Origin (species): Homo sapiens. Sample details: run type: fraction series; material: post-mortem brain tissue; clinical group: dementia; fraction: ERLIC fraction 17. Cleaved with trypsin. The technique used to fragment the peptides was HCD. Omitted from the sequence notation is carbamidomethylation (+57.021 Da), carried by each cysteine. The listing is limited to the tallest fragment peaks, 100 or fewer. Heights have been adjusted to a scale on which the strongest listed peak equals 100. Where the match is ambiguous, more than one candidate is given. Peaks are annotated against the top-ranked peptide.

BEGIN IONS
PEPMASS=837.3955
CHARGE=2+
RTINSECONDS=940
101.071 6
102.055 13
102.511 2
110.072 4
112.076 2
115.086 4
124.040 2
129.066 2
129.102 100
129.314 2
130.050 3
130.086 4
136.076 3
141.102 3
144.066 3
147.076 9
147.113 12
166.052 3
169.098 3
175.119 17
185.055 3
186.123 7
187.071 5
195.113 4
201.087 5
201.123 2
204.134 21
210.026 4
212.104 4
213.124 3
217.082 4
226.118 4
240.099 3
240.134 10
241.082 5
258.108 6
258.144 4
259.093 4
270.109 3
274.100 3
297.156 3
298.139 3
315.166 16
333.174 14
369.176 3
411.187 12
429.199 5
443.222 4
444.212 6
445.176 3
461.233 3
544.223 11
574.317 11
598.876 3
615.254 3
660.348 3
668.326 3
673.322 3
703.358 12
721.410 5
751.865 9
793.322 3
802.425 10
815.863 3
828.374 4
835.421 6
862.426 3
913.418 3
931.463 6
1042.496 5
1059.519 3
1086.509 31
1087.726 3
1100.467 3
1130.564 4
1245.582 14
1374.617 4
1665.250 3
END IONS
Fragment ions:
147.113,y1 +K
204.134,y2 +G
333.174,y3 +E
461.233,y4 +Q
574.317,y5 +L
703.358,y6 +E
802.425,y7 +V
931.463,y8 +E
1059.519,y9 +Q
1130.564,y10 +A
1245.582,y11 +D
1374.617,y12 +E
751.865,y13++ +K
429.199,b3 +[+42.0106]-EKE
544.223,b4 +D
615.254,b5 +A
1100.467,b9
129.102,y1-H2O
130.086,y1-NH3
186.123,y2-H2O
315.166,y3-H2O
443.222,y4-H2O
444.212,y4-NH3
1042.496,y9-NH3
411.187,b3-H2O
144.066,a1
828.374,p-H2O++
101.071,Q immonium
102.055,E immonium
Call: [+42.0106]-EKEDAQEVELQEGK (99%)
PTMs: acetylation on the N-terminus | Elemental formula: C69H112N18O30 | Calculated monoisotopic mass: 1672.7792 Da | Intensity explained: 59% | Cleavages seen: 13 of 13 | Residues the ladder does not order: none